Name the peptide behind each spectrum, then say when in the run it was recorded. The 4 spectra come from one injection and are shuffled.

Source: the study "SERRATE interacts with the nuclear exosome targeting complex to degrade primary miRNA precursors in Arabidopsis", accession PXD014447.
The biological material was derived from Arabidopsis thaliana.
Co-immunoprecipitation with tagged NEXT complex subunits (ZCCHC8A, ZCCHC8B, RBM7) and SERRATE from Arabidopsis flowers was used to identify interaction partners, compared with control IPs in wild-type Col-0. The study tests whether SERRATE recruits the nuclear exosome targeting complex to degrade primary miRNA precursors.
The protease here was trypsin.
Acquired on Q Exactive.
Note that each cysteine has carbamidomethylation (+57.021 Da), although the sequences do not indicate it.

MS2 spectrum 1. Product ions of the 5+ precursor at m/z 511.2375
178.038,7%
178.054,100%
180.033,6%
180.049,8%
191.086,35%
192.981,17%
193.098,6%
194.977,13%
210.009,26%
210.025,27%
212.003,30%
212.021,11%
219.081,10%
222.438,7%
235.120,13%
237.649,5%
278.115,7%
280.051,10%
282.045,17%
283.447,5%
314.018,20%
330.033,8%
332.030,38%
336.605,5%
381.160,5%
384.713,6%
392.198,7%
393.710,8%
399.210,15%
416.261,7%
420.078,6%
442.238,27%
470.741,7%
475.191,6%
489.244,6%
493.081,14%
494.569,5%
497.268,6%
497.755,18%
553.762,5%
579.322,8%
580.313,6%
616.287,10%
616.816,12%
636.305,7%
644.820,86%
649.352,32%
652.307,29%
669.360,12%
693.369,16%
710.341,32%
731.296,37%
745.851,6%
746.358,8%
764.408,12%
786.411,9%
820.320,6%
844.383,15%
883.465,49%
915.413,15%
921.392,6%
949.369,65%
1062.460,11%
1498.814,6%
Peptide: SMDGARDSEIAMGGYQPHHLSHR
Estimated confidence: 99%
Peak annotations: 399.210 (y3), 649.352 (y5), 786.411 (y6), 393.710 (y6^2+), 883.465 (y7), 442.238 (y7^2+), 392.198 (y9^3+), 644.820 (y11^2+), 710.341 (y12^2+), 745.851 (y13^2+), 219.081 (b2), 820.320 (b8), 949.369 (b9), 475.191 (b9^2+), 1062.460 (b10), 497.268 (y8-18^2+), 497.755 (y8-17^2+), 636.305 (y11-17^2+), 191.086 (a2), 235.120 (internal PH), 278.115 (internal GGY), 746.358 (y13^2+ M+1)
RT: 87.2 min

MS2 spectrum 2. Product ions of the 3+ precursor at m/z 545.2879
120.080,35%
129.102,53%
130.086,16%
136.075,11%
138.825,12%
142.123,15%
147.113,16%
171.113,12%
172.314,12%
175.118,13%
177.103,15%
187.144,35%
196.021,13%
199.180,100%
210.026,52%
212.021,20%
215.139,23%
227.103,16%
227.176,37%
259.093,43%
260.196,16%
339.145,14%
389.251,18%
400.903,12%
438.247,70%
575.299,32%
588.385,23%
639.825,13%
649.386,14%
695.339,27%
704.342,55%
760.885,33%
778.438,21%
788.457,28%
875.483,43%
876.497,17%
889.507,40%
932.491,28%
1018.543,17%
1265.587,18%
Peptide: ILEEMETAEKALTR
Estimated confidence: 99%
Peak annotations: 175.118 (y1), 389.251 (y3), 588.385 (y5), 788.457 (y7), 889.507 (y8), 1018.543 (y9), 575.299 (y10^2+), 639.825 (y11^2+), 704.342 (y12^2+), 760.885 (y13^2+), 227.176 (b2), 695.339 (y12-18^2+), 199.180 (a2), 187.144 (internal LT-28), 215.139 (internal LT), 259.093 (internal EE)
RT: 114.2 min

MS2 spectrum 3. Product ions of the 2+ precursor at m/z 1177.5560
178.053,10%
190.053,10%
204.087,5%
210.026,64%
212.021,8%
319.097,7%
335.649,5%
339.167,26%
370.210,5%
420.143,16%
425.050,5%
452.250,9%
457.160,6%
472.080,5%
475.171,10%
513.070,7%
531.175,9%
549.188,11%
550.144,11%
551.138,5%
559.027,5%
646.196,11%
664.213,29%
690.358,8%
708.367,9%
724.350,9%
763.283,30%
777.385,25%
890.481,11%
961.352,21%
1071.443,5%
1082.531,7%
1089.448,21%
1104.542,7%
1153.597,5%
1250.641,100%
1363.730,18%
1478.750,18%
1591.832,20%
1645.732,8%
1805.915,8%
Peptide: (+42.01)-M(+15.99)ETEDVLDIPASSNFGSEVKK
Estimated confidence: 99%
Peak annotations: 1153.597 (y11), 1250.641 (y12), 1363.730 (y13), 1478.750 (y14), 1591.832 (y15), 1805.915 (y17), 190.053 (b1), 319.097 (b2), 420.143 (b3), 549.188 (b4), 664.213 (b5), 763.283 (b6), 890.481 (y8-18), 531.175 (b4-18), 646.196 (b5-18), 475.171 (internal ETED)
RT: 122.9 min

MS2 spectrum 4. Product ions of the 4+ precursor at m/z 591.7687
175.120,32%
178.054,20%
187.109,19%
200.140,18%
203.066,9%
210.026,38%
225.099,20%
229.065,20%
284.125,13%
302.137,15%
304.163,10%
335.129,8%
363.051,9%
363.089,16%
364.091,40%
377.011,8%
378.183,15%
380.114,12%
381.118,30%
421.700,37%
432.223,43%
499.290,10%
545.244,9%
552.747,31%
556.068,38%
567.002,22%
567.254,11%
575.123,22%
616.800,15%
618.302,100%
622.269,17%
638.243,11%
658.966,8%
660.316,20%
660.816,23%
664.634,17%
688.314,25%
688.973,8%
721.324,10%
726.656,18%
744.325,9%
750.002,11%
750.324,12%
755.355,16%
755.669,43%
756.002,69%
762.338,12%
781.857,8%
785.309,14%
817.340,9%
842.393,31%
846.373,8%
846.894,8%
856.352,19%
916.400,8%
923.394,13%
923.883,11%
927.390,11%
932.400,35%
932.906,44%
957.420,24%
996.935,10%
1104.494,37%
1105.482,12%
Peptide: VSDAKGDENESKFDSHWQER
Estimated confidence: 99%
Peak annotations: 175.120 (y1), 304.163 (y2), 432.223 (y3), 618.302 (y4), 755.355 (y5), 378.183 (y5^2+), 842.393 (y6), 421.700 (y6^2+), 957.420 (y7), 1104.494 (y8), 552.747 (y8^2+), 616.800 (y9^2+), 660.316 (y10^2+), 781.857 (y12^2+), 846.373 (y13^2+), 932.400 (y15^2+), 664.634 (y16^3+), 688.314 (y17^3+), 726.656 (y18^3+), 545.244 (y18^4+), 755.669 (y19^3+), 567.002 (y19^4+), 187.109 (b2), 302.137 (b3), 916.400 (b9), 923.394 (y15-18^2+), 923.883 (y15-17^2+), 284.125 (b3-18), 200.140 (internal AK), 203.066 (internal SD), 225.099 (internal SH), 567.254 (y19^4+ M+1), 660.816 (y10^2+ M+1), 756.002 (y19^3+ M+1), 932.906 (y15^2+ M+1)
RT: 62.8 min